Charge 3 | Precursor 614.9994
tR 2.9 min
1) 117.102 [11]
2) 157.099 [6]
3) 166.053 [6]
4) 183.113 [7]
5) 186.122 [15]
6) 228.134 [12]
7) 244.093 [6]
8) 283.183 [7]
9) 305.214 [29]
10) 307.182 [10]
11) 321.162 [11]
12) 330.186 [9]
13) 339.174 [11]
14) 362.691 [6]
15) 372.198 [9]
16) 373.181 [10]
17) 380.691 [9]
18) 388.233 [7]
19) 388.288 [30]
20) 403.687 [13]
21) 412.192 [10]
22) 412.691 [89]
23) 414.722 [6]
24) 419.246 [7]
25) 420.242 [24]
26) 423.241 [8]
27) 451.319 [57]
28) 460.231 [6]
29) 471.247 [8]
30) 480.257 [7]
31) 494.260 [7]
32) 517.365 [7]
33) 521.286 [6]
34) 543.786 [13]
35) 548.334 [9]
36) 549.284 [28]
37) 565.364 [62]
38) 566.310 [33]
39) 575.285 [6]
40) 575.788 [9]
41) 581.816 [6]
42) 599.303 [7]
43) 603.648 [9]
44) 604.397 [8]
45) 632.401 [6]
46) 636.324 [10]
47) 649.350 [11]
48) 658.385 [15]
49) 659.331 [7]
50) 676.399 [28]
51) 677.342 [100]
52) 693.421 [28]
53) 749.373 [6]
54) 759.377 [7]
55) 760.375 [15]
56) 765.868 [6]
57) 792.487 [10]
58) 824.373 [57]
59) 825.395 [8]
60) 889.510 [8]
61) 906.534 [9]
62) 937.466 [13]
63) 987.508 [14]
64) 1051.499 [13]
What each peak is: 451.319 y1 | 565.364 y2 | 283.183 y2^2 | 693.421 y3 | 792.487 y4 | 906.534 y5 | 420.242 b1 | 549.284 b2 | 677.342 b3 | 824.373 b4 | 937.466 b5 | 1051.499 b6 | 548.334 y2-17 | 676.399 y3-17 | 388.233 y4-17^2 | 889.510 y5-17 | 659.331 b3-18 | 760.375 b4-64 | 987.508 b6-64 | 521.286 a2 | 649.350 a3 | 228.134 LN internal | 305.214 intact tag
Assignment: [TMTpro]-DEQM[Oxidation]LNVQNK[TMTpro]
Confidence in the match: very high, 99%
Elemental formula: C65[13C]14H133N17[15N]4O26S
Theoretical neutral mass: 1841.9802 Da
Backbone bonds with an ion: 9 of 9
Specificity: one end was not made by the enzyme
Stretches of unproven order: none

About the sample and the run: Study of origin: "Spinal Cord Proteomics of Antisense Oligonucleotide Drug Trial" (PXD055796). The sample was taken from Homo sapiens. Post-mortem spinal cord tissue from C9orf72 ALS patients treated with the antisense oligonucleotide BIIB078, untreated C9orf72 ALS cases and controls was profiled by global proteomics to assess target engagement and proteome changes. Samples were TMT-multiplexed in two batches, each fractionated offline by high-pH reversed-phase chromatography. Recorded for this sample: run type: fraction series; material: spinal cord tissue; extract: high-pH reversed-phase peptide fraction; fraction: 60. The proteins were cleaved with trypsin. Precursors were fragmented using HCD; instrument: Orbitrap Astral.